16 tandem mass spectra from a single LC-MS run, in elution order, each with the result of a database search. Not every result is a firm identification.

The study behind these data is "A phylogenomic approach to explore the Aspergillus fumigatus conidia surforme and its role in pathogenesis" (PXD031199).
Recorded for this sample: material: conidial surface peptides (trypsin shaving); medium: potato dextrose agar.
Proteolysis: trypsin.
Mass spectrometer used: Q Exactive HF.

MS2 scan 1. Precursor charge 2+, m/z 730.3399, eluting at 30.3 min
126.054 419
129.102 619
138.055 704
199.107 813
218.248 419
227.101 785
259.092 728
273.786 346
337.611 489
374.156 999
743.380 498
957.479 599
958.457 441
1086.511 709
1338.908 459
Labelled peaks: 374.156 [y3 +PEE], 743.380 [b8], 957.479 [b10 +VD], 1086.511 [b11 +E], 259.092 [y2-H2O]
Sequences that fit: {"KGGRATGDVDEPEE": "low, 60%"}

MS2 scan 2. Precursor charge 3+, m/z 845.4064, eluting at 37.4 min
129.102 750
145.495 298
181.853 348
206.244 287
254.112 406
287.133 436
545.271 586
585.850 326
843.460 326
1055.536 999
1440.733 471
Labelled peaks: 545.271 [y5], 843.460 [y8 +KAV], 1055.536 [y10 +PD], 287.133 [b3 +TGQ]
Sequences that fit: {"TGQSEGSTTVM[Oxidation]PSSIPDKAVGPSER": "low, 60%"}

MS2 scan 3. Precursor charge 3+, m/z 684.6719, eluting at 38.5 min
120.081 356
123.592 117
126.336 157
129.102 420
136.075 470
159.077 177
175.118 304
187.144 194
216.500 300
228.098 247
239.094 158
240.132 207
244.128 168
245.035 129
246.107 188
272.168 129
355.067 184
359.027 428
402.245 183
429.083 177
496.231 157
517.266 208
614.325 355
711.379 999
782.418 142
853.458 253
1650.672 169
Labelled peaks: 175.118 [y1 +R], 402.245 [y3 +NL], 517.266 [y4 +D], 614.325 [y5 +P], 711.379 [y6 +P], 782.418 [y7 +A], 853.458 [y8 +A], 246.107 [b3 +SGT], 228.098 [b3-H2O], 159.077 [GT internal], 240.132 [AAP internal], 120.081 [F immonium]
Sequences that fit: {"SGTLTFEKSTM[Oxidation]AAPPDNLR": "high, 90%"}
Modifications: oxidation on M11 | Monoisotopic mass: 2050.9994 Da | Order taken from the database: S1-T3, L4-M11, N17-L18

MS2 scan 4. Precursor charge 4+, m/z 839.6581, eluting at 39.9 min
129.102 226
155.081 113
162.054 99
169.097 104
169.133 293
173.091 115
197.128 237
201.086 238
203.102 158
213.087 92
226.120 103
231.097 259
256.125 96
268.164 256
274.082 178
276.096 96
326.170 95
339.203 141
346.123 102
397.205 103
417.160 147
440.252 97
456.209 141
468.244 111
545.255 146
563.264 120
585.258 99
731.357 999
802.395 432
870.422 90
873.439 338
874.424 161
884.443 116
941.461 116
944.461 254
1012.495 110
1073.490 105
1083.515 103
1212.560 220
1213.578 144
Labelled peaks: 203.102 [y3 2+ +EEK], 563.264 [y5 +SA], 731.357 [y7 +PA], 802.395 [y8 +A], 873.439 [y9 +A], 944.461 [y10 +A], 1073.490 [y11 +E], 231.097 [b2 +TE], 346.123 [b3 +D], 417.160 [b4 +A], 545.255 [b5 +K], 870.422 [b8 +PVE], 941.461 [b9 +A], 1012.495 [b10 +A], 1083.515 [b11 +A], 1212.560 [b12 +E], 129.102 [y1-H2O], 213.087 [b2-H2O], 155.081 [AT-H2O internal], 169.097 [AP internal], 169.133 [PV-CO internal], 173.091 [AT internal], 197.128 [PV internal], 201.086 [EA internal], 268.164 [PVA internal], 326.170 [PVE internal], 339.203 [PVAA internal], 397.205 [PVEA internal], 440.252 [PVAAT internal], 456.209 [PASAE internal], 468.244 [PVEAA internal]
Sequences that fit: {"TEDAKPVEAAAEPVAATSATAEATEAAAPASAEEK": "high, 90%"}
Modifications: none | Monoisotopic mass: 3354.5951 Da | Order taken from the database: T1-E2, P6-E8, P13-T24, P29-A30, S31-A32, E33-K35

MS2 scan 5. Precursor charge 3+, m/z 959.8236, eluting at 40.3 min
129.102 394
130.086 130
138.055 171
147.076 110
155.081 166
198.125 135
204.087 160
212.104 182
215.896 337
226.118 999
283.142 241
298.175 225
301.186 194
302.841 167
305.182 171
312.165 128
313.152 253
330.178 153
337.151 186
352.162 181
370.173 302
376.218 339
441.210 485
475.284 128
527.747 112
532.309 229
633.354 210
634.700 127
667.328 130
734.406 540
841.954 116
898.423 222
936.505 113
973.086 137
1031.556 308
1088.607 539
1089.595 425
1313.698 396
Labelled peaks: 305.182 [y3 +SAK], 376.218 [y4 +A], 475.284 [y5 +V], 532.309 [y6 +G], 633.354 [y7 +T], 734.406 [y8 +T], 1031.556 [y11 +PTV], 1088.607 [y12 +G], 1313.698 [y14 +PQ], 841.954 [y19 2+], 898.423 [b9], 129.102 [y1-H2O], 130.086 [y1-NH3], 155.081 [b2-H2O], 212.104 [b3-H2O], 226.118 [PGA internal], 298.175 [PLS internal], 313.152 [PQS internal], 370.173 [GSPQ internal], 441.210 [PQSQ internal]
Sequences that fit: {"ATGVEPQSQPLSPGAGSPQGPTVTTGVASAK": "high, 90%"}
Modifications: none | Monoisotopic mass: 2876.4516 Da | Order taken from the database: A1-Q9, P10-S12, P13-S17, P18-Q19, P21-V23, S29-K31

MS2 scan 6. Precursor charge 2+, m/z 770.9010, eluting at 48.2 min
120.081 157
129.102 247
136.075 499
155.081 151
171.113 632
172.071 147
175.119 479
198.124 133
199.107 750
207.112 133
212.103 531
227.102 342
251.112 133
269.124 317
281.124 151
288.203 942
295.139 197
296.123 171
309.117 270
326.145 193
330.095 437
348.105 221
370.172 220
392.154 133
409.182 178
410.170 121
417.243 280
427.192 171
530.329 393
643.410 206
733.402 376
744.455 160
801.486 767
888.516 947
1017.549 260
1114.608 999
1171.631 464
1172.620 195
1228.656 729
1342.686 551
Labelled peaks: 175.119 [y1 +R], 288.203 [y2 +L], 417.243 [y3 +E], 530.329 [y4 +L], 643.410 [y5 +I], 744.455 [y6 +T], 801.486 [y7 +G], 888.516 [y8 +S], 1017.549 [y9 +E], 1114.608 [y10 +P], 1171.631 [y11 +G], 1228.656 [y12 +G], 1342.686 [y13 +N], 199.107 [b2 +TP], 370.172 [b4 +NG], 427.192 [b5 +G], 295.139 [b3-H2O], 296.123 [b3-NH3], 409.182 [b5-H2O], 410.170 [b5-NH3], 171.113 [a2], 155.081 [GP internal], 172.071 [NG internal], 212.103 [PN internal], 227.102 [PE internal], 269.124 [PNG internal], 326.145 [PNGG internal]
Sequences that fit: {"TPNGGPESGTILELR": "very high, 99%"}
Modifications: none | Monoisotopic mass: 1539.7893 Da | Order taken from the database: T1-P2

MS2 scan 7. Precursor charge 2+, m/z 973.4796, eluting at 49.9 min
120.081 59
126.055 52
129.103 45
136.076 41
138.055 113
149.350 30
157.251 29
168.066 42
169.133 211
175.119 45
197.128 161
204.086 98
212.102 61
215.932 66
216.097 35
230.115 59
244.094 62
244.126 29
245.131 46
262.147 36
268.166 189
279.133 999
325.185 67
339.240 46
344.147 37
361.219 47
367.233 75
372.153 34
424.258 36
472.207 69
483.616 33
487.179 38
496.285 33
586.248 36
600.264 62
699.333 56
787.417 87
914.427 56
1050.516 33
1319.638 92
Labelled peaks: 279.133 [y2 +PY], 344.147 [b3 +LDD], 472.207 [b4 +Q], 600.264 [b5 +Q], 699.333 [b6 +V], 914.427 [b9 +SGA], 212.102 [GAT-H2O internal], 216.097 [SGA internal], 230.115 [GAT internal], 268.166 [PVA internal], 367.233 [PVAV internal], 372.153 [DQQ internal], 487.179 [DDQQ internal], 136.076 [Y immonium]
Sequences that fit: {"LDDQQVSGATGTQPVAVPY": "high, 90%"}
Modifications: none | Monoisotopic mass: 1944.9429 Da | Order taken from the database: L1-D3, S7-A9, T10-V17, P18-Y19

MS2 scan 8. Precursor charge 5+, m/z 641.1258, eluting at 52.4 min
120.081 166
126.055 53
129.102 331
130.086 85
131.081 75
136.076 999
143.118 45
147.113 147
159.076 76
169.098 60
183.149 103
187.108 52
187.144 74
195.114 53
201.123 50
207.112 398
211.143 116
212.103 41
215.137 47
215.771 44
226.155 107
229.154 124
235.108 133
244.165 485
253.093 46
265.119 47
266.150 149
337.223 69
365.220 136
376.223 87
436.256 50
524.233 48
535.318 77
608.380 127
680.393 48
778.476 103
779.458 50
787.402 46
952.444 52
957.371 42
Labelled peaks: 147.113 [y1 +K], 244.165 [y2 +P], 608.380 [y6], 778.476 [y8 +VA], 235.108 [b2 +YA], 129.102 [y1-H2O], 130.086 [y1-NH3], 226.155 [y2-H2O], 207.112 [a2], 131.081 [AS-CO internal], 159.076 [AS internal], 169.098 [AP internal], 187.108 [SV internal], 195.114 [PP internal], 253.093 [DH internal], 266.150 [APP internal], 365.220 [VAPP internal], 136.076 [Y immonium]
Sequences that fit: {"YASAVEDHYKDDHSVDIKNHVVAPPAVPK": "low, 60%"}

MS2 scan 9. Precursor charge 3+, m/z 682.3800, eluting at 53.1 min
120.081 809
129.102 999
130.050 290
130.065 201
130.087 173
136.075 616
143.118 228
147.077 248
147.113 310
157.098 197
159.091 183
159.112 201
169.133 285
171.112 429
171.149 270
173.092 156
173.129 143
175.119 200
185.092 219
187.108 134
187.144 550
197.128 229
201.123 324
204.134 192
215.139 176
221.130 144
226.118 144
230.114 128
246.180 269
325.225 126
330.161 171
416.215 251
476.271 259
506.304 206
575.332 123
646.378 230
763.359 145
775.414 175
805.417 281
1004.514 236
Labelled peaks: 147.113 [y1 +K], 246.180 [y2 +V], 476.271 [y4 +TE], 575.332 [y5 +V], 646.378 [y6 +A], 775.414 [y7 +E], 1004.514 [y10 +SAA], 171.112 [b2 +LG], 129.102 [y1-H2O], 130.087 [y1-NH3], 143.118 [a2], 230.114 [GAT internal], 325.225 [PVK internal], 120.081 [F immonium]
Sequences that fit: {"LGATFPVKNISAAEAVTEVK": "high, 90%"}
Modifications: none | Monoisotopic mass: 2044.1205 Da | Order taken from the database: L1-G2, A3-I10, S11-A13, T17-E18

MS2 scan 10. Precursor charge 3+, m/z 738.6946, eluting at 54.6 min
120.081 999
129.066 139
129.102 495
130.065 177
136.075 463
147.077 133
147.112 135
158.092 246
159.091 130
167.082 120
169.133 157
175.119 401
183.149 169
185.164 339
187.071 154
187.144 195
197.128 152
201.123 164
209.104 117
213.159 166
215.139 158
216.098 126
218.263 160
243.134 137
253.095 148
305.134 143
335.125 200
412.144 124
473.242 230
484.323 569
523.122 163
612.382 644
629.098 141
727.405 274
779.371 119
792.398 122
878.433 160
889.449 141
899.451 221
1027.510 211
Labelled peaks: 175.119 [y1 +R], 484.323 [y4 +PVL], 612.382 [y5 +Q], 727.405 [y6 +D], 899.451 [y8 +GD], 1027.510 [y10 +GA], 305.134 [b3-H2O], 158.092 [a2], 129.066 [GA internal], 169.133 [PV-CO internal], 185.164 [VL-CO internal], 187.071 [EG internal], 197.128 [PV internal], 209.104 [AH internal], 213.159 [VL internal], 120.081 [F immonium]
Sequences that fit: {"NAHDIRFGFEGAGDDQPVLR": "high, 90%"}
Modifications: none | Monoisotopic mass: 2213.0614 Da | Order taken from the database: N1-E10, G11-A12, G13-D14, P17-L19

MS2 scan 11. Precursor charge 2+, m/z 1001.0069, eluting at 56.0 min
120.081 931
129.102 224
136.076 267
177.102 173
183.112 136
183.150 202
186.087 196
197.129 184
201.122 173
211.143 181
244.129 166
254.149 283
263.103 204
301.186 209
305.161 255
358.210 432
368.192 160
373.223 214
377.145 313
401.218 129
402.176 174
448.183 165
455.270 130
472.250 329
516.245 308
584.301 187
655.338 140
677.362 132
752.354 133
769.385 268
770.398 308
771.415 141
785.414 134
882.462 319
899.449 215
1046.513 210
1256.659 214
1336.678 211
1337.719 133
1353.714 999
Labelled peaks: 301.186 [y3 +PGK], 358.210 [y4 +G], 472.250 [y5 +N], 899.449 [y9], 1046.513 [y10 +F], 1256.659 [y12 +PL], 1353.714 [y13 +P], 677.362 [y13 2+], 186.087 [b3 +AGG], 448.183 [b5 +FD], 129.102 [y1-H2O], 1336.678 [y13-NH3], 183.112 [SL-H2O internal], 183.150 [LP-CO internal], 201.122 [SL internal], 211.143 [LP internal], 263.103 [FD internal], 377.145 [GGFD internal], 120.081 [F immonium]
Sequences that fit: {"AGGFDSLPPLFEANINGPGK": "high, 90%"}
Modifications: none | Monoisotopic mass: 2000.0003 Da | Order taken from the database: A1-G3, F4-D5, S6-L7, P9-L10, E12-I15, P18-K20

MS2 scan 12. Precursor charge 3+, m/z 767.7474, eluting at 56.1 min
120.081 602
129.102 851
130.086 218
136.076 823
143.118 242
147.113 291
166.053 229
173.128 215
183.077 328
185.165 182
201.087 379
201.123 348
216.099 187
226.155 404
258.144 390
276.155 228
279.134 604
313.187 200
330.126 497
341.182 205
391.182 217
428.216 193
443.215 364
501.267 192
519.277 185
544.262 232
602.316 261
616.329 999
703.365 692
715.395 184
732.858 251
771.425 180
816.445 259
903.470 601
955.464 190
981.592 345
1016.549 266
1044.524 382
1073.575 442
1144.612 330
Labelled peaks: 147.113 [y1 +K], 276.155 [y2 +E], 391.182 [y3 +D], 519.277 [y4 +K], 616.329 [y5 +P], 703.365 [y6 +S], 816.445 [y7 +I], 903.470 [y8 +S], 1016.549 [y9 +L], 1073.575 [y10 +G], 1144.612 [y11 +A], 201.087 [b2 +[Acetyl]-SA], 330.126 [b3 +E], 443.215 [b4 +L], 544.262 [b5 +T], 771.425 [b7 +KV], 1044.524 [b10 +DSA], 129.102 [y1-H2O], 130.086 [y1-NH3], 258.144 [y2-H2O], 501.267 [y4-H2O], 183.077 [b2-H2O], 955.464 [b9-H2O], 173.128 [LS-CO internal], 201.123 [LS internal], 226.155 [PK internal], 313.187 [SPK internal], 341.182 [PKD internal], 428.216 [SPKD internal]
Sequences that fit: {"[Acetyl]-SAELTKVDSAIAGLSISPKDEK": "very high, 99%"}
Modifications: acetylation on the N-terminus | Monoisotopic mass: 2300.2111 Da | Order taken from the database: S1-A2, K6-V7, D8-A10

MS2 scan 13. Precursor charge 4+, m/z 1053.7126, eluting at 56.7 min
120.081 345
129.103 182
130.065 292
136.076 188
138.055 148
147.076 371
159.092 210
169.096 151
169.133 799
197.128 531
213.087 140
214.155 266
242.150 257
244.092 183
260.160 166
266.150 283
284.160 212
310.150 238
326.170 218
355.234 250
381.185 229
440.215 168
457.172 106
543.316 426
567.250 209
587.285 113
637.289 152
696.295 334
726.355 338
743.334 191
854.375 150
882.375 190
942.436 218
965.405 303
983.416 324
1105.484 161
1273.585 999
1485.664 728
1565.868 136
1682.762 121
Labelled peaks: 726.355 [y5], 942.436 [y7 +TD], 1105.484 [y8 +Y], 1273.585 [y10 +PA], 637.289 [y10 2+], 1485.664 [y12 +PD], 743.334 [y12 2+], 310.150 [b3 +ATH], 381.185 [b4 +A], 567.250 [b6 +GE], 696.295 [b7 +E], 882.375 [b8 +W], 983.416 [b9 +T], 965.405 [b9-H2O], 854.375 [a8], 169.096 [PA internal], 169.133 [PV-CO internal], 197.128 [PV internal], 213.087 [PD internal], 244.092 [EN internal], 326.170 [PVE internal], 440.215 [PVEN internal], 120.081 [F immonium], 136.076 [Y immonium], 159.092 [W immonium]
Sequences that fit: {"ATHAGEEWTPVENFETAMDQDGNPVPDPAYTDYEKMR": "high, 90%"}
Modifications: none | Monoisotopic mass: 4210.8161 Da | Order taken from the database: A1-H3, G5-E6, P10-V25, P26-D27, P28-A29, T31-D32, Y33-R37

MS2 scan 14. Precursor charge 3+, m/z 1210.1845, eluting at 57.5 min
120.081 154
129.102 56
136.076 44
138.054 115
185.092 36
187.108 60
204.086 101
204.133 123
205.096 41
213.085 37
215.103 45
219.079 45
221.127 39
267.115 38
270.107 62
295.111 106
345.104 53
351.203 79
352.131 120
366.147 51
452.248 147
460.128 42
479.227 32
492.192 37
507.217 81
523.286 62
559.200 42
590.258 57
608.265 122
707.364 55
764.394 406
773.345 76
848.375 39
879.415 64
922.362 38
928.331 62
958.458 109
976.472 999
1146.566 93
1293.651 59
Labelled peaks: 204.133 [y2 +GK], 351.203 [y3 +F], 452.248 [y4 +T], 523.286 [y5 +A], 707.364 [y7 +PS], 764.394 [y8 +G], 879.415 [y9 +D], 976.472 [y10 +P], 1146.566 [y12 +GI], 1293.651 [y13 +F], 215.103 [b2 +DV], 559.200 [b6], 129.102 [y1-H2O], 958.458 [y10-H2O], 928.331 [b10-H2O], 187.108 [a2], 185.092 [PS internal], 205.096 [GF internal], 213.085 [PD internal], 219.079 [AM[Oxidation] internal], 267.115 [M[Oxidation]F-CO internal], 270.107 [PDG internal], 295.111 [M[Oxidation]F internal], 345.104 [GDGD internal], 352.131 [M[Oxidation]FG internal], 366.147 [FAM[Oxidation] internal], 120.081 [F immonium]
Sequences that fit: {"DVGDGDDGSQSGFSTSTDAGNFAM[Oxidation]FGIPDGPSATFGK": "high, 90%"}
Modifications: oxidation on M24 | Monoisotopic mass: 3627.5220 Da | Order taken from the database: D1-V2, G3-D6, D7-M24, G26-I27, P31-S32, G36-K37

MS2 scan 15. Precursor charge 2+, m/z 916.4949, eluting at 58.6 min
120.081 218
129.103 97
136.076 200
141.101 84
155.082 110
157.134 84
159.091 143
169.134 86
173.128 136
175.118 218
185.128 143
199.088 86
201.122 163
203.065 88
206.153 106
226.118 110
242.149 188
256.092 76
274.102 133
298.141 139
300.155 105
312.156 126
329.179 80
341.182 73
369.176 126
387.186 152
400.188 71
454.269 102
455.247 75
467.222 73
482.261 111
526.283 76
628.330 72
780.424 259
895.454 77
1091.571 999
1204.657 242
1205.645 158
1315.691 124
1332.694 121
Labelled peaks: 175.118 [y1 +R], 467.222 [y3 +YE], 780.424 [y6 +ITV], 895.454 [y7 +D], 1091.571 [y9 +PV], 1204.657 [y10 +L], 185.128 [b2 +LA], 300.155 [b3 +D], 387.186 [b4 +S], 628.330 [b6 +LQ], 1315.691 [y11-NH3], 369.176 [b4-H2O], 482.261 [b5-H2O], 157.134 [a2], 173.128 [SL-CO internal], 201.122 [SL internal], 203.065 [DS internal], 242.149 [LQ internal], 256.092 [ADS-H2O internal], 274.102 [ADS internal], 312.156 [PVD internal], 329.179 [SLQ internal], 526.283 [PVDIT internal], 136.076 [Y immonium]
Sequences that fit: {"LADSLQLPVDITVYER": "very high, 99%"}
Modifications: none | Monoisotopic mass: 1830.9727 Da | Order taken from the database: L1-A2, L5-Q6, P8-V9, I11-V13, Y14-E15

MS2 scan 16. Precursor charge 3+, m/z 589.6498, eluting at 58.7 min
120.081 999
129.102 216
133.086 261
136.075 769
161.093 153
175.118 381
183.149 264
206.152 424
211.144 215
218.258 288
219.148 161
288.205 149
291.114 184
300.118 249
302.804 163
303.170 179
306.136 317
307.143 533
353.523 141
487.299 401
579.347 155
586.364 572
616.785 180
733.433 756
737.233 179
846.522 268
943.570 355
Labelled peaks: 175.118 [y1 +R], 288.205 [y2 +I], 487.299 [y4 +QA], 586.364 [y5 +V], 733.433 [y6 +F], 846.522 [y7 +L], 943.570 [y8 +P], 300.118 [b3-H2O], 161.093 [a2], 183.149 [PL-CO internal], 211.144 [PL internal], 120.081 [F immonium], 136.075 [Y immonium]
Sequences that fit: {"TSEIETYPLFVQAIR": "very high, 99%"}
Modifications: none | Monoisotopic mass: 1765.9251 Da | Order taken from the database: T1-Y7, Q12-A13